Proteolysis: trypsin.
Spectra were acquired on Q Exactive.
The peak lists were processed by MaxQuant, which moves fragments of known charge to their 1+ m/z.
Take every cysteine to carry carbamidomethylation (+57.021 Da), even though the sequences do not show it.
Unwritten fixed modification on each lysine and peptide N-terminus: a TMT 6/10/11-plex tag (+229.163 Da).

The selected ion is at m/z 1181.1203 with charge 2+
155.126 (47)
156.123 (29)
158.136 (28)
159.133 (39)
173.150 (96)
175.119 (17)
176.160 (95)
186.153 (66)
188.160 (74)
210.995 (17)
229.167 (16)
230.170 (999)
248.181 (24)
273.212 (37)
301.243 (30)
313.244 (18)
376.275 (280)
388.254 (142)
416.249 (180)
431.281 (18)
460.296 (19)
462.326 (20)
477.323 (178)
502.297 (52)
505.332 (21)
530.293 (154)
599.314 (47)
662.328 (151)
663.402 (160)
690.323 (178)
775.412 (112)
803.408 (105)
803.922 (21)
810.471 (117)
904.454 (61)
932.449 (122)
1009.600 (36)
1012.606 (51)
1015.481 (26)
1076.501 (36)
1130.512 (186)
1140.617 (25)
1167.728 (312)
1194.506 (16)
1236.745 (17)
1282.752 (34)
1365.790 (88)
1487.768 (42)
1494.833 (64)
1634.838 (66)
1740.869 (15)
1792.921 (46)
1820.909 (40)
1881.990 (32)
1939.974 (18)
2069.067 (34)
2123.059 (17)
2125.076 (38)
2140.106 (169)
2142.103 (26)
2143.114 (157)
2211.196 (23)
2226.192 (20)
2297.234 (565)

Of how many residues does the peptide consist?
Its length is 12 residues.

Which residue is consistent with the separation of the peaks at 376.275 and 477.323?
The step is 101.048; threonine (T) has residue mass 101.048 and matches it.

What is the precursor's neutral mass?
Mass (neutral) 2360.226 Da, computed as (m/z − 1.00728) × 2.

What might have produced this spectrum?
WNCIEM(+15.99)DKFWTK - 99%

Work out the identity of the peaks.
cleaved tag (230.17); y1 (376.28); a1 (388.25); b1 (416.25); y2-NH3 (460.30); y2 (477.32); a2 (502.30); b2 (530.29); a3 (662.33); y3 (663.40); b3 (690.32); a4 (775.41); b4 (803.41); y4 (810.47); a5 (904.45); b5 (932.45); b6-CH4SO (1015.48); b7-CH4SO (1130.51); y5 (1167.73); b7 (1194.51); y6 (1282.75); y7-CH4SO (1365.79); b8-CH4SO (1487.77); y8-CH4SO (1494.83); b9-CH4SO (1634.84); b10-CH4SO (1820.91); y11-CH4SO (1881.99)

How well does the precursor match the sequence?
The theoretical m/z is 1181.1206, which gives an error of -0.2 ppm.

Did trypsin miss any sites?
Missed sites: 1, after K8.